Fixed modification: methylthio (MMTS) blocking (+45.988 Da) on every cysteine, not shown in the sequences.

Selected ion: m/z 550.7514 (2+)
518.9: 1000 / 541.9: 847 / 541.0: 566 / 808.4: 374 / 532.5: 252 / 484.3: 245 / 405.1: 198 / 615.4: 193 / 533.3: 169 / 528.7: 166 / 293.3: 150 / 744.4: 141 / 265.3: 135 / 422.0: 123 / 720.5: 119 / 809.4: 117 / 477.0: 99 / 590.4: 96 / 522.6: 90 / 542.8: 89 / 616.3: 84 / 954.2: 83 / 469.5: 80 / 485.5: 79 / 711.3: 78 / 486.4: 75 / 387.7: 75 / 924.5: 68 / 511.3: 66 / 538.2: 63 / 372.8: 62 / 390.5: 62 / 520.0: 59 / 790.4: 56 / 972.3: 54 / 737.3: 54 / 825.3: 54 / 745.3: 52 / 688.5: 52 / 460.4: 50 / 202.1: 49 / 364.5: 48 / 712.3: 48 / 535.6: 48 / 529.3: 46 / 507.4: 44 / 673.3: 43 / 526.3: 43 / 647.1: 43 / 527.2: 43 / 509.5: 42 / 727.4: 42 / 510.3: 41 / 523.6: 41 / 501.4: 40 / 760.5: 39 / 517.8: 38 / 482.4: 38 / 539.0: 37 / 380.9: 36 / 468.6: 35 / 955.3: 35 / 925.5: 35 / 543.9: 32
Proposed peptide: YEAM(ox)AEKDK
ID confidence: 99%
Also possible: none
Molecular formula: C46H73N11O18S
Monoisotopic mass: 1099.4856 Da
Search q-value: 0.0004
Protein: HMG box domain-containing protein (BEMITA_LOCUS14075, A0A9P0ALQ2)
Species: Bemisia tabaci
Residues the ladder does not order: Y1-E2, A5-E6, K7-D8
Interpreted peaks: 265.3 = a2 | 293.3 = b2 | 405.1 = y7++ | 501.4 = y4-H2O | 511.3 = b4 | 541.9 = parent-H2O++ | 590.4 = y5 | 711.3 = b6 | 737.3 = y6 | 790.4 = y7-H2O | 808.4 = y7 | 809.4 = y7 isotope | 954.2 = b8 | 955.3 = b8 isotope

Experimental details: Taxon: Bemisia tabaci. Whole-body proteomes of nine laboratory-reared whitefly populations from two cryptic species (MEAM1 and MED) differing in their ability to transmit Tomato yellow leaf curl virus were compared. The aim was to find insect and bacterial symbiont proteins associated with efficient virus transmission, with three biological and three technical replicates per population. Experimental condition: material: whole adult insects; medium: cotton seedlings. The proteins were cleaved with trypsin. The peptides were measured on LTQ Orbitrap Velos. Fragments were measured at unit resolution, so match them within 0.5 m/z.